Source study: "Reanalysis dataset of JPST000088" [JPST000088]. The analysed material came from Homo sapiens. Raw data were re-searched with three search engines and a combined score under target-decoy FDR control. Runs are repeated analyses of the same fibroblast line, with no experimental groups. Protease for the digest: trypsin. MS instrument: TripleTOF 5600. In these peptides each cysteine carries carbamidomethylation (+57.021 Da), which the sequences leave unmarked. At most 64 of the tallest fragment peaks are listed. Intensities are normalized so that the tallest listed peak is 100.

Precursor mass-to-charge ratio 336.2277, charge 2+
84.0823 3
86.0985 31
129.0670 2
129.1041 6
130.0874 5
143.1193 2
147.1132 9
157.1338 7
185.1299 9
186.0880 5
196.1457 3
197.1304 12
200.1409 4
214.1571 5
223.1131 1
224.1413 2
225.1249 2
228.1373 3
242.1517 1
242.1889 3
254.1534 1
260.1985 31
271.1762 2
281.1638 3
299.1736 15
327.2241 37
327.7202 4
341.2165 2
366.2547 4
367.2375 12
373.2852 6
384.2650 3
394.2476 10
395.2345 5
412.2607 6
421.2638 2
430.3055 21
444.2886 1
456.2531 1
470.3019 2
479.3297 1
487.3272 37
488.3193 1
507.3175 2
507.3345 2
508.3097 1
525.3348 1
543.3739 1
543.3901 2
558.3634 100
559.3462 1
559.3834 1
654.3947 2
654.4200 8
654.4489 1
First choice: ALGGLLK
Probability correct: 0.30
Lower-ranked matches: ALGGILK (0.30); AIGGIIK (0.30)
Precursor neutral mass: 670.441 Da
Ions assigned, taking the likeliest candidate:
m/z 147.1132: y1
m/z 260.1985: y2
m/z 373.2852: y3
m/z 430.3055: y4
m/z 487.3272: y5
m/z 185.1299: b2
m/z 242.1517: b3
m/z 299.1736: b4
m/z 412.2607: b5
m/z 129.1041: y1-H2O
m/z 130.0874: y1-NH3
m/z 242.1889: y2-H2O
m/z 470.3019: y5-NH3
m/z 224.1413: b3-H2O
m/z 281.1638: b4-H2O
m/z 394.2476: b5-H2O
m/z 507.3345: b6-H2O
m/z 157.1338: a2
m/z 214.1571: a3
m/z 271.1762: a4
m/z 384.2650: a5
m/z 327.2241: precursor-H2O^2
m/z 228.1373: LGG internal
m/z 84.0823: imm(K-NH3)
m/z 86.0985: imm(L/I)